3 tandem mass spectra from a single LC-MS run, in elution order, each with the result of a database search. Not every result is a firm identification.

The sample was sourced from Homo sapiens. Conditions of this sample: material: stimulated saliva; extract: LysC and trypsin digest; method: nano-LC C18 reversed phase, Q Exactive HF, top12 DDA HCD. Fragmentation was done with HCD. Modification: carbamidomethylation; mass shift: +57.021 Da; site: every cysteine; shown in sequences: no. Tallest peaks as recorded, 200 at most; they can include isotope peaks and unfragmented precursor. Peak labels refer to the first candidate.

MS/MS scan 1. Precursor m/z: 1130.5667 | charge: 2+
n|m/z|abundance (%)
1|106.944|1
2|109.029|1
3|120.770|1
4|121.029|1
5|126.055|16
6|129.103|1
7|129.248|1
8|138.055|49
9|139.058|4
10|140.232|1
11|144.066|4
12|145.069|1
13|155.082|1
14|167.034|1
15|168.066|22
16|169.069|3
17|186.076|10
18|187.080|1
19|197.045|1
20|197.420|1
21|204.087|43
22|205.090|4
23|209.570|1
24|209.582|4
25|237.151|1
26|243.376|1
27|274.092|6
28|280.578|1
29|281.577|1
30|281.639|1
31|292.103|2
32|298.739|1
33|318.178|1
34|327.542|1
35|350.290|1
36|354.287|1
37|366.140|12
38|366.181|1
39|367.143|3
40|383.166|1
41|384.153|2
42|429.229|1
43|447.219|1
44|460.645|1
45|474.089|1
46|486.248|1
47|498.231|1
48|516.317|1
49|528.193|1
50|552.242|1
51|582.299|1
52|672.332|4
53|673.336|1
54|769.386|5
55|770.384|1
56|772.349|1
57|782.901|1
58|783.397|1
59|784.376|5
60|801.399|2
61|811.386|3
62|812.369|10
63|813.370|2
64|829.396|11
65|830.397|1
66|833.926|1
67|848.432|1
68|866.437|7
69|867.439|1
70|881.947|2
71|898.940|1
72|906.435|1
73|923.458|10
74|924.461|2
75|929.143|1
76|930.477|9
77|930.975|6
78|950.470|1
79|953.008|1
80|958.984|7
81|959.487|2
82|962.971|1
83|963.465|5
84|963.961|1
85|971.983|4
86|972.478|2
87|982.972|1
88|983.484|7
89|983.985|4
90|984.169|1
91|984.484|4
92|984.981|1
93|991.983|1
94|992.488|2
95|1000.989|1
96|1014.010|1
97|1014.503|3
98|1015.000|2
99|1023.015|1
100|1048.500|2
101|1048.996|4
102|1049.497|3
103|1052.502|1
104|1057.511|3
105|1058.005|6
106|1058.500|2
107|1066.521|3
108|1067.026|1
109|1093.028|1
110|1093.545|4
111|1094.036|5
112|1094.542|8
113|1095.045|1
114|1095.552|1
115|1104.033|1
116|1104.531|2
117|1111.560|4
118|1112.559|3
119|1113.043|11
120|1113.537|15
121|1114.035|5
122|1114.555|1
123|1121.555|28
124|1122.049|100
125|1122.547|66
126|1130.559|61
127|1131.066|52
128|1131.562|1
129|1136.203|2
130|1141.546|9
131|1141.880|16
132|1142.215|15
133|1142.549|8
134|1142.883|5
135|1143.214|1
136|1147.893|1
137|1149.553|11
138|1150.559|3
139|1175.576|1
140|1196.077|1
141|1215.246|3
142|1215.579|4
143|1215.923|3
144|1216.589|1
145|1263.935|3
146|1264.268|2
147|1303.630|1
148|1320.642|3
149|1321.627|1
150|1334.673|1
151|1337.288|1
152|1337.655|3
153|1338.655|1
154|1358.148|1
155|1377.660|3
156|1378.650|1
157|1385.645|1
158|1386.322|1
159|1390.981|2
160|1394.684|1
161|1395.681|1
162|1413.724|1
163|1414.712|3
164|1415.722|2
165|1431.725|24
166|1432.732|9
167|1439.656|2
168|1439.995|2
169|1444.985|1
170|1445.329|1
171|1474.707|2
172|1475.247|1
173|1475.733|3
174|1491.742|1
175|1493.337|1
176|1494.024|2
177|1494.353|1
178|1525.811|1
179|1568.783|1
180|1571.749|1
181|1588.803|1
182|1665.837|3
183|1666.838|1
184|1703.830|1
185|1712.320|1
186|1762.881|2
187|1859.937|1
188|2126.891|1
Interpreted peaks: 318.178 y3; 447.219 y4; 672.332 y6; 769.386 y7; 866.437 y8; 923.458 y9; 1052.502 y10; 1149.553 y11; 1334.673 y13; 1431.725 y14; 1568.783 y15; 1665.837 y16; 1762.881 y17; 881.947 y17^2; 1859.937 y18; 930.477 y18^2; 958.984 y19^2; 1023.015 y20^2; 1066.521 y21^2; 498.231 b5; 829.396 b8; 1111.560 b11; 1337.655 b13; 1394.684 b14; 1491.742 b15; 971.983 b19^2; 1057.511 b21^2; 129.103 y1-H2O; 848.432 y8-H2O; 906.435 y9-NH3; 1413.724 y14-H2O; 950.470 y19-NH3^2; 1014.010 y20-H2O^2; 1014.503 y20-NH3^2; 383.166 b4-H2O; 384.153 b4-NH3; 811.386 b8-H2O; 812.369 b8-NH3; 1093.545 b11-H2O; 1320.642 b13-NH3; 1377.660 b14-NH3; 1474.707 b15-NH3; 1571.749 b16-NH3; 898.940 b18-NH3^2; 962.971 b19-H2O^2; 963.465 b19-NH3^2; 1048.500 b21-H2O^2; 1048.996 b21-NH3^2; 801.399 a8; 1121.555 prec-H2O^2; 1122.049 prec-NH3^2; 1130.559 prec^2; 155.082 int. GP; 486.248 int. PPHPG; 673.336 y6 M+1; 770.384 y7 M+1; 813.370 b8-NH3 M+1; 830.397 b8 M+1; 867.439 y8 M+1; 924.461 y9 M+1; 930.975 y18^2 M+1; 959.487 y19^2 M+1; 963.961 b19-NH3^2 M+1; 972.478 b19^2 M+1; 1015.000 y20-NH3^2 M+1; 1049.497 b21-NH3^2 M+1; 1058.005 b21^2 M+1; 1058.500 b21^2 M+2; 1067.026 y21^2 M+1; 1112.559 b11 M+1; 1122.547 prec-NH3^2 M+1; 1131.066 prec^2 M+1; 1131.562 prec^2 M+2; 1150.559 y11 M+1; 1338.655 b13 M+1; 1395.681 b14 M+1; 1432.732 y14 M+1; 1666.838 y16 M+1
Call: QSQGPPPHPGKPEGPPPQEGNK (confidence 99%)
Matched intensity: 58% | Backbone bonds with an ion: 18 of 21 | Protein: Basic salivary proline-rich protein 4 (PRB4, P10163) | Residues: 214-235

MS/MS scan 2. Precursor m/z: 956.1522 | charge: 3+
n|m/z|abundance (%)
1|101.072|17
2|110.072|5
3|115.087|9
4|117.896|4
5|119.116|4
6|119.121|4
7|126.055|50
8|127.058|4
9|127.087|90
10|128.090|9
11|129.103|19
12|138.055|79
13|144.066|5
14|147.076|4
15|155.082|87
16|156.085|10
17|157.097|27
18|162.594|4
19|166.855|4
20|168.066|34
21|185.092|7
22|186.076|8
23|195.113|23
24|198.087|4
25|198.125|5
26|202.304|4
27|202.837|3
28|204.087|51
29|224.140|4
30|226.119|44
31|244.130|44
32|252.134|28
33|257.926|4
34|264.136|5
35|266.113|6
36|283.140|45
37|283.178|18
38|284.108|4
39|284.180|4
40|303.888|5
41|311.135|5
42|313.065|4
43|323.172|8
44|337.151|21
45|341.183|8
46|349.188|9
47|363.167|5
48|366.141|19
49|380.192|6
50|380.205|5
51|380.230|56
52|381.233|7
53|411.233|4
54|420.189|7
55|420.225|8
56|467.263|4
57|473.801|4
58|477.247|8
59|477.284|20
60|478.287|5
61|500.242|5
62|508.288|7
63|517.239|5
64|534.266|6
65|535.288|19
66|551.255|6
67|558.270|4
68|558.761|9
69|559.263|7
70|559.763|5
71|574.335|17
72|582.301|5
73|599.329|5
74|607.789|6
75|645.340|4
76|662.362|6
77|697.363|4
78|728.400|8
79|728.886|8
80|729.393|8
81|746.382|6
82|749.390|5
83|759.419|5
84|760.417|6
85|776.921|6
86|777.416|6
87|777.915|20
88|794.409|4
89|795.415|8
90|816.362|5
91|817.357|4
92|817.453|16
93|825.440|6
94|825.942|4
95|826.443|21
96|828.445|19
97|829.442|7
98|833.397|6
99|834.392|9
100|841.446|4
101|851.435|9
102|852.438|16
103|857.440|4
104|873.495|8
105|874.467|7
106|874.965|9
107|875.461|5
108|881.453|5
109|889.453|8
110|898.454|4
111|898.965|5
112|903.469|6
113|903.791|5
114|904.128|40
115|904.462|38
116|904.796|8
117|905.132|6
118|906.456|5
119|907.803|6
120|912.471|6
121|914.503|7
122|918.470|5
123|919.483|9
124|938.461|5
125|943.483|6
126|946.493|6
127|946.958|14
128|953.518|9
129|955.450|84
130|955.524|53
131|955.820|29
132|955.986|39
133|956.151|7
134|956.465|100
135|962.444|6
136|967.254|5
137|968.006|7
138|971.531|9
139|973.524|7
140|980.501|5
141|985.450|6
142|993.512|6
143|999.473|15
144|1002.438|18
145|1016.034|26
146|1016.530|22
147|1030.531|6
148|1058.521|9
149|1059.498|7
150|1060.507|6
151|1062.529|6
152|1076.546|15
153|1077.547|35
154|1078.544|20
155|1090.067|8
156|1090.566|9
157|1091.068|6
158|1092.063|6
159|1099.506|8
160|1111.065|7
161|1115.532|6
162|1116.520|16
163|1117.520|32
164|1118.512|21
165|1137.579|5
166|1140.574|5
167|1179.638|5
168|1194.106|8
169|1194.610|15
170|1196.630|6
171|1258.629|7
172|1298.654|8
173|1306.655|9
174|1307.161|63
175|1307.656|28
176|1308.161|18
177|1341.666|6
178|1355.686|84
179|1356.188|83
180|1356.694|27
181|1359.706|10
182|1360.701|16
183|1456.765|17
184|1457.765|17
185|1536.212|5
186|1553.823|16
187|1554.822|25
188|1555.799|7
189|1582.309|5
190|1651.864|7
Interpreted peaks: 147.076 y1; 1016.034 y20^2; 1307.161 y26^2; 1355.686 y27^2; 904.128 y27^3; 1360.701 b27^2; 962.444 y10-NH3; 1059.498 y11-NH3; 1341.666 y14-NH3; 1298.654 y26-NH3^2; 697.363 b13-H2O^2; 746.382 b14-NH3^2; 794.409 b15-H2O^2; 101.072 immonium Q; 904.462 y27^3 M+1; 904.796 y27^3 M+2; 905.132 y27^3 M+3; 1016.530 y20^2 M+1; 1060.507 y11-NH3 M+1; 1307.656 y26^2 M+1; 1308.161 y26^2 M+2; 1356.188 y27^2 M+1; 1356.694 y27^2 M+2
Call: RPQGGN[+0.9840]QPQRPPPPPGKPQGPPPQGGNQ (confidence 10%) / RPQ[+0.9840]GGNQPQRPPPPPGKPQGPPPQGGNQ (confidence 10%) / RPQGGNQ[+0.9840]PQRPPPPPGKPQGPPPQGGNQ (confidence 10%) / RPQGGNQPQRPPPPPGKPQGPPPQGGN[+0.9840]Q (confidence 5%)
The site of the modification is ambiguous.

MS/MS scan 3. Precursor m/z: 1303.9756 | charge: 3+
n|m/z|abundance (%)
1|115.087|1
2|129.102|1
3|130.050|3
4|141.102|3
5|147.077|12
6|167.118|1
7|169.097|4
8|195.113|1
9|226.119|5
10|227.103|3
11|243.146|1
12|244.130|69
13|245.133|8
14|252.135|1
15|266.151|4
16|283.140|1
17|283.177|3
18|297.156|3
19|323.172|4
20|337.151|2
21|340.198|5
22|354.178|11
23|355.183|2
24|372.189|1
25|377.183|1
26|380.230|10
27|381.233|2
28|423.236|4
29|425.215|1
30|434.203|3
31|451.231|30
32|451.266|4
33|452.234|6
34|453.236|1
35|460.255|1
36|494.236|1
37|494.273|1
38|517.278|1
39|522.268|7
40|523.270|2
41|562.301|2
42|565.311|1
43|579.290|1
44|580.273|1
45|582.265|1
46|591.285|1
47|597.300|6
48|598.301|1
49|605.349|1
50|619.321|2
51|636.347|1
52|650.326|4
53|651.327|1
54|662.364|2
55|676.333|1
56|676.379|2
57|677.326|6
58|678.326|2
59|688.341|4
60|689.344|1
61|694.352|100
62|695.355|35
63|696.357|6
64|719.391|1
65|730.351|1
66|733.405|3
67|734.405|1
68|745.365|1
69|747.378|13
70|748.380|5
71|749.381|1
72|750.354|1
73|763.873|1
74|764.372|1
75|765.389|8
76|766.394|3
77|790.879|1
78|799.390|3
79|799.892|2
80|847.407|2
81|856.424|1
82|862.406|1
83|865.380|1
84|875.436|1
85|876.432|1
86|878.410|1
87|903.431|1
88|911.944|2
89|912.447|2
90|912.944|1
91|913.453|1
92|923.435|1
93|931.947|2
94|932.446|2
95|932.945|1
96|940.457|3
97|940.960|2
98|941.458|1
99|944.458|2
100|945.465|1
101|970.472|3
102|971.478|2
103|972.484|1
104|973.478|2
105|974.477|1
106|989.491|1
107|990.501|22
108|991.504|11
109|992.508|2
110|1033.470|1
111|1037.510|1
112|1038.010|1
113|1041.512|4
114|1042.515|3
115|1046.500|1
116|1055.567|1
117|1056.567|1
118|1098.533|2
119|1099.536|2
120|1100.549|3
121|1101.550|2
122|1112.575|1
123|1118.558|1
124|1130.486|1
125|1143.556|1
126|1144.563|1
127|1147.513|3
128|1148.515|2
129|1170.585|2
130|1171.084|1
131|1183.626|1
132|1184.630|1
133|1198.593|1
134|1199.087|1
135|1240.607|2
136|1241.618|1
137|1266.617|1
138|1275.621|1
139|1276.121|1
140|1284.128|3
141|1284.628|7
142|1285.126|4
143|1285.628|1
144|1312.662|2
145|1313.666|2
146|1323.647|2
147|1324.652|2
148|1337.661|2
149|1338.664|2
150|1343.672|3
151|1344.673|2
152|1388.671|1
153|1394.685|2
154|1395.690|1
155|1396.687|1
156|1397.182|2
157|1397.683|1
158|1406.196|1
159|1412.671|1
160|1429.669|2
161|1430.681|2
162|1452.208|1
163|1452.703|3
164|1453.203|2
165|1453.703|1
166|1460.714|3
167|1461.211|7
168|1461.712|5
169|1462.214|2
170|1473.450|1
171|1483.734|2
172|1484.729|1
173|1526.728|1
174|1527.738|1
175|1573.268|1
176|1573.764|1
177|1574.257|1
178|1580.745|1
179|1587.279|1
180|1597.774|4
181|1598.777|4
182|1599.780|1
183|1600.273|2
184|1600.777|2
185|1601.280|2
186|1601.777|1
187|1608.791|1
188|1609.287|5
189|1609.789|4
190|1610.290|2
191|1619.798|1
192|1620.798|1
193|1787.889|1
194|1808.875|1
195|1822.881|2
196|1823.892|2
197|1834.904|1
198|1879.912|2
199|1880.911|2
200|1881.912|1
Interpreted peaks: 147.077 y1; 244.130 y2; 372.189 y3; 597.300 y6; 694.352 y7; 765.389 y8; 990.501 y10; 1118.558 y11; 1343.672 y13; 169.097 b2; 266.151 b3; 323.172 b4; 451.266 b5; 676.379 b7; 733.405 b8; 1055.567 b11; 1183.626 b12; 1312.662 b13; 1483.734 b15; 1597.774 b16; 799.390 b16^2; 1822.881 b18; 911.944 b18^2; 1879.912 b19; 940.457 b19^2; 1037.510 b21^2; 1198.593 b25^2; 1284.128 b27^2; 1460.714 b30^2; 1573.268 b32^2; 1608.791 b33^2; 130.050 y1-NH3; 226.119 y2-H2O; 227.103 y2-NH3; 354.178 y3-H2O; 580.273 y6-NH3; 677.326 y7-NH3; 973.478 y10-NH3; 1580.745 b16-NH3; 790.879 b16-NH3^2; 903.431 b18-NH3^2; 931.947 b19-NH3^2; 1275.621 b27-NH3^2; 1323.647 b28-H2O^2; 1452.208 b30-NH3^2; 141.102 a2; 167.118 int. PP-CO; 195.113 int. PP; 252.135 int. PPG; 283.140 int. PQG; 283.177 int. PGK; 297.156 int. PQA; 380.230 int. PPGK; 425.215 int. QPQA; 451.231 int. PPQQ; 460.255 int. PPPPA; 494.236 int. PPAGGN; 517.278 int. PPPPAG; 562.301 int. PQAPPA; 565.311 int. PGKPQG; 579.290 int. PQQPQ; 650.326 int. PQQPQA; 245.133 y2 M+1; 355.183 y3-H2O M+1; 381.233 int. PPGK M+1; 452.234 int. PPQQ M+1; 453.236 int. PPQQ M+2; 598.301 y6 M+1; 651.327 int. PQQPQA M+1; 678.326 y7-NH3 M+1; 695.355 y7 M+1; 696.357 y7 M+2; 734.405 b8 M+1; 766.394 y8 M+1; 799.892 b16^2 M+1; 912.447 b18^2 M+1; 912.944 b18^2 M+2; 913.453 b18^2 M+3; 932.446 b19-NH3^2 M+1; 932.945 b19-NH3^2 M+2; 940.960 b19^2 M+1; 941.458 b19^2 M+2; 974.477 y10-NH3 M+1; 991.504 y10 M+1; 992.508 y10 M+2; 1038.010 b21^2 M+1; 1056.567 b11 M+1; 1184.630 b12 M+1; 1199.087 b25^2 M+1; 1276.121 b27-NH3^2 M+1; 1284.628 b27^2 M+1; 1285.126 b27^2 M+2; 1285.628 b27^2 M+3; 1313.666 b13 M+1; 1344.673 y13 M+1; 1452.703 b30-NH3^2 M+1; 1453.203 b30-NH3^2 M+2; 1453.703 b30-NH3^2 M+3; 1461.211 b30^2 M+1; 1461.712 b30^2 M+2; 1462.214 b30^2 M+3; 1484.729 b15 M+1; 1573.764 b32^2 M+1; 1574.257 b32^2 M+2; 1598.777 b16 M+1; 1599.780 b16 M+2; 1600.777 b16 M+3; 1609.287 b33^2 M+1; 1609.789 b33^2 M+2; 1610.290 b33^2 M+3; 1823.892 b18 M+1; 1880.911 b19 M+1; 1881.912 b19 M+2
Call: APPGKPQGPPQQEGNNPQGPPPPAGGNPQQPQAPPAGQPQ (confidence 99%)
Matched intensity: 78% | Backbone bonds with an ion: 24 of 39